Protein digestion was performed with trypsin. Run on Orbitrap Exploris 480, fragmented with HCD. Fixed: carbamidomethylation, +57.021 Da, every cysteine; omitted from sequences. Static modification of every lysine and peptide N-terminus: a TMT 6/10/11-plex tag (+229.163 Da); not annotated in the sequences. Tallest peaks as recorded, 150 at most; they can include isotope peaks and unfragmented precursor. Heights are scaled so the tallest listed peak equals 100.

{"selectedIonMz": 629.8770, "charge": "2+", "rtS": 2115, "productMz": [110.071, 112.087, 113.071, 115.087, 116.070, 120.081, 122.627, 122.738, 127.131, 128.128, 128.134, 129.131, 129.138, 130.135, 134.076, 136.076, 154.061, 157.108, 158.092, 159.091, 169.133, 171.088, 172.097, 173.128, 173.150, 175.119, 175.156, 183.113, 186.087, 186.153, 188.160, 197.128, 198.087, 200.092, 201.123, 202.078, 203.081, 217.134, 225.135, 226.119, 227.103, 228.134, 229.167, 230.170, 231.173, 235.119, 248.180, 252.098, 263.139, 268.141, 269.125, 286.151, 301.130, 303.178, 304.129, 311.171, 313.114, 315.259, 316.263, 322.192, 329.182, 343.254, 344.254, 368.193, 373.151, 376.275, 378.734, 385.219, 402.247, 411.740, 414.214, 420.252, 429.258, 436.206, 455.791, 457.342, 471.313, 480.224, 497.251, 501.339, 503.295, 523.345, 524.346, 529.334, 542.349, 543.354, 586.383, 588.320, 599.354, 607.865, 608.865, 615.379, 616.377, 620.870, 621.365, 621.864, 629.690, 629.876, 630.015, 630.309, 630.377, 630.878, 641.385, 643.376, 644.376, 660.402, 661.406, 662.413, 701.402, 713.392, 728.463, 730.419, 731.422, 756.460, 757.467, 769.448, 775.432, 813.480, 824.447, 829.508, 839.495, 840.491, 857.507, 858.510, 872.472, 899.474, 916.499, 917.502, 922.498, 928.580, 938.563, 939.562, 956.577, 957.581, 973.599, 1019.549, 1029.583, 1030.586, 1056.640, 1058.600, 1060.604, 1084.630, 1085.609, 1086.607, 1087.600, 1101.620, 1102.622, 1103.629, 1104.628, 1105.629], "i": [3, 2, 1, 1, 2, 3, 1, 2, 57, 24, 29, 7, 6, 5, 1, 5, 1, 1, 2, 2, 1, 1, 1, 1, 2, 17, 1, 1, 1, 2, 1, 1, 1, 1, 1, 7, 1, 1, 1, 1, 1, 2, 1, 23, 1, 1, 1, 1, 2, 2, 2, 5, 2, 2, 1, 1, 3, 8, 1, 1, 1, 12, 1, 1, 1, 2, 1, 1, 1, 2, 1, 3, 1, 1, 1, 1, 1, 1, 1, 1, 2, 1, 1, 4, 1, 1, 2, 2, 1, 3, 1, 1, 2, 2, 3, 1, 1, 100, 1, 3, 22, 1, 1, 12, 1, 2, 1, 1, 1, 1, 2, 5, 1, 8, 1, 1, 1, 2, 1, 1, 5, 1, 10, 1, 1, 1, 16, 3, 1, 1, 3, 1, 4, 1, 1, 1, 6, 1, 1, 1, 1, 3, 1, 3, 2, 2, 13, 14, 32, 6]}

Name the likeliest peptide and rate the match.
* LWNLTVQR [99%]

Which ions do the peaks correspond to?
175.119 [y1], 303.178 [y2], 402.247 [y3], 503.295 [y4], 616.377 [y5], 730.419 [y6], 916.499 [y7], 343.254 [b1], 529.334 [b2], 643.376 [b3], 756.460 [b4], 857.507 [b5], 956.577 [b6], 1084.630 [b7], 157.108 [y1-H2O], 158.092 [y1-NH3], 286.151 [y2-NH3], 385.219 [y3-NH3], 599.354 [y5-NH3], 713.392 [y6-NH3], 899.474 [y7-NH3], 839.495 [b5-H2O], 938.563 [b6-H2O], 315.259 [a1], 501.339 [a2], 615.379 [a3], 728.463 [a4], 829.508 [a5], 928.580 [a6], 1056.640 [a7], 620.870 [precursor-H2O^2+], 621.365 [precursor-NH3^2+], 629.876 [precursor^2+], 173.128 [internal TV-CO], 183.113 [internal TV-H2O], 201.123 [internal TV], 228.134 [internal NL], 301.130 [internal WN], 311.171 [internal NLT-H2O], 329.182 [internal NLT], 414.214 [internal WNL], 112.087 [imm. R-NH3], 159.091 [imm. W], 230.170 [tag ion], 127.131 [reporter ion], 128.128 [reporter ion], 128.134 [reporter ion], 129.131 [reporter ion], 129.138 [reporter ion], 130.135 [reporter ion], 231.173 [tag ion isotope], 316.263 [a1 isotope], 621.864 [precursor-NH3^2+ isotope], 630.377 [precursor^2+ isotope], 630.878 [precursor^2+ 2nd isotope], 644.376 [b3 isotope], 731.422 [y6 isotope], 757.467 [b4 isotope], 840.491 [b5-H2O isotope], 858.510 [b5 isotope], 917.502 [y7 isotope], 939.562 [b6-H2O isotope], 957.581 [b6 isotope]

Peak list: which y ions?
y1, y2, y3, y4, y5, y6 and y7.

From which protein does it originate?
Cupin-like domain-containing protein (EG352_14750, A0A1Z3W6T4, Chryseobacterium indologenes), residues 250 to 257; number of other genes with the same peptide: 4.